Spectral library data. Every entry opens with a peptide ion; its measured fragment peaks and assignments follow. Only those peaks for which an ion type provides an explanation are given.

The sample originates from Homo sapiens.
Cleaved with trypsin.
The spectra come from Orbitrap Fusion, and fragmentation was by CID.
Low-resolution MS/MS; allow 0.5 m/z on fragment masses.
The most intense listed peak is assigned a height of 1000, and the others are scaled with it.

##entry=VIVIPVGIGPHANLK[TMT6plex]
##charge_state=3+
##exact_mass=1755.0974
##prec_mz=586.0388
185.09 [64] (a(2))
213.12 [130] (b(2))
312.17 [247] (b(3))
397.24 [87] (a(4))
425.23 [254] (b(4))
426.24 [85] (b(4) 13C)
444.69 [135] (y(11)+++)
577.24 [74] (b(12)++)
666.33 [548] (y(11)++)
722.86 [75] (y(12)++)
772.84 [1000] (y(13)++)
773.52 [296] (b(8)-H2O)
791.46 [39] (b(8))
$$$$
Match confidence: high, 99%